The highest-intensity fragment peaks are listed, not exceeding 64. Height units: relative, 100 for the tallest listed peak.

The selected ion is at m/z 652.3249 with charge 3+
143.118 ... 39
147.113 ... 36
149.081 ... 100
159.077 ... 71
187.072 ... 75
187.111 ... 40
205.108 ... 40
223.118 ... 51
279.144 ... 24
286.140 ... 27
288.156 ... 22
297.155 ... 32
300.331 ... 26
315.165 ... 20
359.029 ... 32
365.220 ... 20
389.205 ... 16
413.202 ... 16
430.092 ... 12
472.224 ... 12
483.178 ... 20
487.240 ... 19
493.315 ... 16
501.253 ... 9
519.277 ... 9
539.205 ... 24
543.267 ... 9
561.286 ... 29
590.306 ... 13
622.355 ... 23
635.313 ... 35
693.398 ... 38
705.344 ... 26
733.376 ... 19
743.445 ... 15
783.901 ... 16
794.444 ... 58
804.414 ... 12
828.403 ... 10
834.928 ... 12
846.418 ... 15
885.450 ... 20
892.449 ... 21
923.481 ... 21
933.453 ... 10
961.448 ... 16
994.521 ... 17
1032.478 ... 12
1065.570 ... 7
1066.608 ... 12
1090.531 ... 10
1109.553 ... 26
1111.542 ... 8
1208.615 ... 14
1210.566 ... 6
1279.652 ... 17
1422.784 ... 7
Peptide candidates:
#1 GETTTK[Carboxymethyl]AVDAETAEKAFK - favoured
Neutral mass: 1953.953 Da
Marked peaks: 147.11 -> y1 | 159.08 -> a2 | 187.07 -> b2 | 286.14 -> int. AVD | 288.16 -> int. TK[Carboxymethyl] | 365.22 -> y3 | 389.21 -> y7-NH3++ | 472.22 -> b9-H2O++ | 493.32 -> y4 | 590.31 -> y16+++ | 622.36 -> y5 | 693.40 -> y6 | 733.38 -> y13++ | 783.90 -> y14++ | 794.44 -> y7 | 828.40 -> b8-H2O | 846.42 -> b8 | 923.48 -> y8 | 933.45 -> a9 | 961.45 -> b9 | 994.52 -> y9 | 1032.48 -> b10 | 1109.55 -> y10 | 1208.62 -> y11 | 1279.65 -> y12

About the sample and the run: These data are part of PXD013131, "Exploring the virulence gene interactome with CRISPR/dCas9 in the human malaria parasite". The sample comes from Plasmodium falciparum 3D7. Conditions of this sample: strain: 3D7. For digestion, trypsin was used. Acquired on Q Exactive HF-X with HCD.